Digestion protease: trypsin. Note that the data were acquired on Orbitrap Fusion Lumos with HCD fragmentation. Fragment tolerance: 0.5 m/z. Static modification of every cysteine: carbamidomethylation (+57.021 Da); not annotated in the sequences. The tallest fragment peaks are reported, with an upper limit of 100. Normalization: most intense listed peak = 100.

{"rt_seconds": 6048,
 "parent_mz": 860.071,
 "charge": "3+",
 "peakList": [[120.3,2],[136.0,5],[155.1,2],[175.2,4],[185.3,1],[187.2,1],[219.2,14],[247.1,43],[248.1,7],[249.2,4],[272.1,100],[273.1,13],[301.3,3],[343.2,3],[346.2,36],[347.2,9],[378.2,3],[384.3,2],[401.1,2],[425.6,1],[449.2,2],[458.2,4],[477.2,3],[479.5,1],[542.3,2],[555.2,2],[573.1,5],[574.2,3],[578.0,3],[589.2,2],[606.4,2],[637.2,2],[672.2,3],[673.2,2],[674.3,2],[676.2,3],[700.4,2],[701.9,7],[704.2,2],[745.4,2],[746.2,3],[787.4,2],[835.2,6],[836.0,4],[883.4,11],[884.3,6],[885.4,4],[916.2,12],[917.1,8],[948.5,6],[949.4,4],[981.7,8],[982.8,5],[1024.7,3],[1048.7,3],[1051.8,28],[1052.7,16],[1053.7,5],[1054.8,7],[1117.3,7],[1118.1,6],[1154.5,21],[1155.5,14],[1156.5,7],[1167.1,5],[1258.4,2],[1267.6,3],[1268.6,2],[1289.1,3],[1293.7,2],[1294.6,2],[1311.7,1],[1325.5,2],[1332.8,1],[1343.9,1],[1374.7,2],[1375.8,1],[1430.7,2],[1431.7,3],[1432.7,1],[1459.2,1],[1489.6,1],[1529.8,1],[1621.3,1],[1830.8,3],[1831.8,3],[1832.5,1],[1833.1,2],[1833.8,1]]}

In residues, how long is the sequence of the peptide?
Residue count: 22.

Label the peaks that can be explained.
y1+ at 175.2; y2+ at 272.1; y5+ at 589.2; y6+ at 676.2; y10+ at 1154.5; y10++ at 578.0; y11+ at 1267.6; y12+ at 1430.7; y13+ at 1529.8; y18++ at 1051.8; y19++ at 1117.3; b2+ at 247.1; b3+ at 346.2; b4+ at 477.2; b15++ at 883.4; b8-H2O+ at 916.2; a2+ at 219.2; a4+ at 449.2; Imm-Y at 136.0; b8-H2O+ iso1 at 917.1; y10+ iso1 at 1155.5; y11+ iso1 at 1268.6

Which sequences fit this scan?
VFVMPNMDDVYIPIMHSAMDPR (very high, 99%)

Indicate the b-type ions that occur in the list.
b2, b3, b4 and b15.

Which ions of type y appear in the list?
y1, y2, y5, y6, y10, y11, y12, y13, y18 and y19.